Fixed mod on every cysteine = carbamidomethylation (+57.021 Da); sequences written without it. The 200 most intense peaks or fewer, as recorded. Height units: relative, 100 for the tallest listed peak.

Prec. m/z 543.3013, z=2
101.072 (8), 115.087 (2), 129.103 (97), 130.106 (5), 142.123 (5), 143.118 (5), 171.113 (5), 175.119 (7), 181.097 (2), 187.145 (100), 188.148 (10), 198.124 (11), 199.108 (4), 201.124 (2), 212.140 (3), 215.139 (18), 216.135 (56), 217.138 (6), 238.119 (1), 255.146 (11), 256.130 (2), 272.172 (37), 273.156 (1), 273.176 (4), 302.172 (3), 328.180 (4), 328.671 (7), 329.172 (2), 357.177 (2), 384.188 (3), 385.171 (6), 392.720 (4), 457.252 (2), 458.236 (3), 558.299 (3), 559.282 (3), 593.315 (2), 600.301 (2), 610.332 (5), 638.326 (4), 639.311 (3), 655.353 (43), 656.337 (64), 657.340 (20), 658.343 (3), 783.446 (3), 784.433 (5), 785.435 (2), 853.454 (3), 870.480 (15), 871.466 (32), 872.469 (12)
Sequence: TISKPTGQ(+0.98)PR [highly likely, 90%]
Mods: deamidation on Q8
Precursor error: +0.3 ppm
Share of listed intensity explained: 69%
Neutral mass: 1084.588 Da
Peak annotations: internal PT-CO at 171.113; y1 at 175.119; internal PT-H2O at 181.097; a2 at 187.145; a2 M+1 at 188.148; internal SK-H2O at 198.124; internal PT at 199.108; internal IS at 201.124; b2 at 215.139; internal SK at 216.135; internal SK M+1 at 217.138; internal PTG-H2O at 238.119; y2-NH3 at 255.146; internal PTG at 256.130; y2 at 272.172; y2 M+1 at 273.176; b3 at 302.172; y6 2+ at 328.671; y6 2+ M+1 at 329.172; y3-NH3 at 384.188; internal PTGQ(+0.98) at 385.171; y7 2+ at 392.720; y4 at 458.236; y5 at 559.282; y6-H2O at 638.326; y6-NH3 at 639.311; y6 at 656.337; y6 M+1 at 657.340; y6 M+2 at 658.343; y7 at 784.433; y7 M+1 at 785.435; y8-H2O at 853.454; y8 at 871.466; y8 M+1 at 872.469

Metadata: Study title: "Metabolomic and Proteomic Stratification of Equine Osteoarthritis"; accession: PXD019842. Sample origin: Equus caballus. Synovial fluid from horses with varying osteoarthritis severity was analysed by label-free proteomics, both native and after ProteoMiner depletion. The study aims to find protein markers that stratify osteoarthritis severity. The sample: material: synovial fluid; extract: native (no depletion). enzyme=trypsin. Note that the instrument was Q Exactive.